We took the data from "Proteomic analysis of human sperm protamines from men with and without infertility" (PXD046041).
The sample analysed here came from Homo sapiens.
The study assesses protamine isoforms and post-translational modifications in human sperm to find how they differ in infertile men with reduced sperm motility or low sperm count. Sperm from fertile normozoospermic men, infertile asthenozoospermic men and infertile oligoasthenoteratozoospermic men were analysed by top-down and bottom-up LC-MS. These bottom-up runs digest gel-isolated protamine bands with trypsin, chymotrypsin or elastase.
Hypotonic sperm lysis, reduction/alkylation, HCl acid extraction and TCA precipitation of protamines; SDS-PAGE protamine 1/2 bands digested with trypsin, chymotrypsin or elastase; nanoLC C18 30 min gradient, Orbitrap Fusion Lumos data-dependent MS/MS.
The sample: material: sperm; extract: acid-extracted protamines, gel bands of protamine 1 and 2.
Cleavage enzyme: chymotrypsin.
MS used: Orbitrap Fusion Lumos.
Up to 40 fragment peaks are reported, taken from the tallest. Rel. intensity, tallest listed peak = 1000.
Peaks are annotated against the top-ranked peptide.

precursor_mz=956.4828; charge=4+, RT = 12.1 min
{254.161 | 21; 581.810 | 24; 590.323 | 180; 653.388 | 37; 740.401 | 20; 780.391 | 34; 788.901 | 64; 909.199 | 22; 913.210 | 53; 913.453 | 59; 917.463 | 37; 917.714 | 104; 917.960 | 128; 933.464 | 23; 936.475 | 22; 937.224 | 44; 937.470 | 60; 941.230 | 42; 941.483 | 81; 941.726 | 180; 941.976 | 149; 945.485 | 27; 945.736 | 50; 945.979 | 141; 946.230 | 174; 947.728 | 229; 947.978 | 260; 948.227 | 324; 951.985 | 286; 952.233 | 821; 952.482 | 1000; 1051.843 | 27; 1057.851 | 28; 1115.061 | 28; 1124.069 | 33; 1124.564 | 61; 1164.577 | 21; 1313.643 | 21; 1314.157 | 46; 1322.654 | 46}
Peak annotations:
y5+: 653.388
y10++: 590.323
y21++: 1124.069
y34++++: 917.463
b2+: 254.161
b14++: 788.901
b25++: 1322.654
y10-NH3++: 581.810
y21-H2O++: 1115.061
b14-NH3++: 780.391
b25-H2O++: 1313.643
b25-NH3++: 1314.157
prec-H2O++++: 951.985
prec-NH3++++: 952.233
y34++++ isotope: 917.714
y34++++ 2nd isotope: 917.960
prec-NH3++++ isotope: 952.482
y21++ isotope: 1124.564
Leading candidate: RPRPRQQPTTEGGDGETKPSQGPADGSRPEPQRPR
Probability: 0.60